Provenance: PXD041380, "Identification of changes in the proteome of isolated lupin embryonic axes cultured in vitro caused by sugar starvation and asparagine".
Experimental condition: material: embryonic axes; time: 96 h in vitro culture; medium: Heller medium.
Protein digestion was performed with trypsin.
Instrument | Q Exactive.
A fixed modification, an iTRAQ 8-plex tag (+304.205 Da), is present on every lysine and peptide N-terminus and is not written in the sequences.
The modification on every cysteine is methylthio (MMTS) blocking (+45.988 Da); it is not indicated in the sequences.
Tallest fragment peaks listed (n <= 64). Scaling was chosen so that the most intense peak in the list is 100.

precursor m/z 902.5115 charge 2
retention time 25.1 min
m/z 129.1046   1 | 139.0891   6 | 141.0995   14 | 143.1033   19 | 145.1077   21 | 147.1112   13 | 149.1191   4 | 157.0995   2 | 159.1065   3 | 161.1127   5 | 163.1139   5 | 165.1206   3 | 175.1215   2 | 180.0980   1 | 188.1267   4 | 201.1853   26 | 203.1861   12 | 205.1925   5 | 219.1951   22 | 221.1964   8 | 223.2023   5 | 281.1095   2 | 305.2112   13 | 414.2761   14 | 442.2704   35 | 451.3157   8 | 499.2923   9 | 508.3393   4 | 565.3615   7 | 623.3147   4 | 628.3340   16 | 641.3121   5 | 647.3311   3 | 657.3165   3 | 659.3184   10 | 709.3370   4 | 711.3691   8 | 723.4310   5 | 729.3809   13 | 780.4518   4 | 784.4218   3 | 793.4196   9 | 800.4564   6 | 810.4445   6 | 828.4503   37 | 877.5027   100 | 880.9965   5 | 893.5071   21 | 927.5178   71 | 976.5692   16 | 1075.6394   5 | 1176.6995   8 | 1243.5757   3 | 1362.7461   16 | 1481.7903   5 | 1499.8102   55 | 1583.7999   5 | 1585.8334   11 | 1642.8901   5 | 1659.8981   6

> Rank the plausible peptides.
HGETVVPGGTGGK
Reliability: 0.99

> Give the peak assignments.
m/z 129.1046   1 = unassigned | 139.0891   6 = unassigned | 141.0995   14 = unassigned | 143.1033   19 = unassigned | 145.1077   21 = unassigned | 147.1112   13 = unassigned | 149.1191   4 = unassigned | 157.0995   2 = unassigned | 159.1065   3 = unassigned | 161.1127   5 = unassigned | 163.1139   5 = unassigned | 165.1206   3 = unassigned | 175.1215   2 = unassigned | 180.0980   1 = unassigned | 188.1267   4 = unassigned | 201.1853   26 = unassigned | 203.1861   12 = unassigned | 205.1925   5 = unassigned | 219.1951   22 = unassigned | 221.1964   8 = unassigned | 223.2023   5 = unassigned | 281.1095   2 = unassigned | 305.2112   13 = cleaved tag | 414.2761   14 = a1 | 442.2704   35 = b1 | 451.3157   8 = y1 | 499.2923   9 = b2 | 508.3393   4 = y2 | 565.3615   7 = y3 | 623.3147   4 = unassigned | 628.3340   16 = b3 | 641.3121   5 = unassigned | 647.3311   3 = unassigned | 657.3165   3 = unassigned | 659.3184   10 = unassigned | 709.3370   4 = unassigned | 711.3691   8 = b4-18 | 723.4310   5 = y5 | 729.3809   13 = b4 | 780.4518   4 = y6 | 784.4218   3 = unassigned | 793.4196   9 = unassigned | 800.4564   6 = a5 | 810.4445   6 = b5-18 | 828.4503   37 = b5 | 877.5027   100 = y7 | 880.9965   5 = unassigned | 893.5071   21 = precursor-18^2 | 927.5178   71 = b6 | 976.5692   16 = y8 | 1075.6394   5 = y9 | 1176.6995   8 = unassigned | 1243.5757   3 = unassigned | 1362.7461   16 = y12 | 1481.7903   5 = unassigned | 1499.8102   55 = unassigned | 1583.7999   5 = unassigned | 1585.8334   11 = unassigned | 1642.8901   5 = unassigned | 1659.8981   6 = unassigned